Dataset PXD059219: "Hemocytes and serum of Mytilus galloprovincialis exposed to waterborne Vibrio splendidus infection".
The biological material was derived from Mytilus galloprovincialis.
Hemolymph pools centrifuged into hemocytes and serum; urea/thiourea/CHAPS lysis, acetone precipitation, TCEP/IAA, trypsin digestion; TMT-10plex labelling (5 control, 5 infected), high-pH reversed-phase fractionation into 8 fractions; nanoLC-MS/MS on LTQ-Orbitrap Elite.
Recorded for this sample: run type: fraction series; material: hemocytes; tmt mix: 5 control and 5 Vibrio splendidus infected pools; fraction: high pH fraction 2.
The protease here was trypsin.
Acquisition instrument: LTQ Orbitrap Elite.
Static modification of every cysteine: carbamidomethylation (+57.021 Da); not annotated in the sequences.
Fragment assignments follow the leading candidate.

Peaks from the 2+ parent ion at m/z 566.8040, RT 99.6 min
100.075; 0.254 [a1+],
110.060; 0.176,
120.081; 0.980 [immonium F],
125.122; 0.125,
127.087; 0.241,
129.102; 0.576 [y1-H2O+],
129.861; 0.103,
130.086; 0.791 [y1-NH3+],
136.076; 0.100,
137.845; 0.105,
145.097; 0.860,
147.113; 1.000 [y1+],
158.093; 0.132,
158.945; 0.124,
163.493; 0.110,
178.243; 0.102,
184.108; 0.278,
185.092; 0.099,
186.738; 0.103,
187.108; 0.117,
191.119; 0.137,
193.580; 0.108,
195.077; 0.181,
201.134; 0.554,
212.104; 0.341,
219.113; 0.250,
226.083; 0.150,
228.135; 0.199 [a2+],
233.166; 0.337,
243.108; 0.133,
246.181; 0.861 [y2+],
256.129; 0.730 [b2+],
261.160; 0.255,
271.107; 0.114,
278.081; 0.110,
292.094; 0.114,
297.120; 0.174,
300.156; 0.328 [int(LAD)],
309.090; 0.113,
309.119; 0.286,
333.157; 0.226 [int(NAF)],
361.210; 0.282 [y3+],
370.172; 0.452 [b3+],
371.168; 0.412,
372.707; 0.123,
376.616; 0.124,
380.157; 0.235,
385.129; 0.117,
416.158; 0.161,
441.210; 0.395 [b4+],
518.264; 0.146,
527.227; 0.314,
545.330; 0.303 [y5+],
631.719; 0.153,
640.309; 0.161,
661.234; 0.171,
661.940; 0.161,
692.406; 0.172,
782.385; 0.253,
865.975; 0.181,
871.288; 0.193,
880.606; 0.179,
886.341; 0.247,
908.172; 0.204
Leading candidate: (+26.02)-TQNAFLADVK
Probability: 0.90
Monoisotopic mass: 1131.5924 Da
Backbone bonds with an ion: 7 of 9
Organism: Mytilus galloprovincialis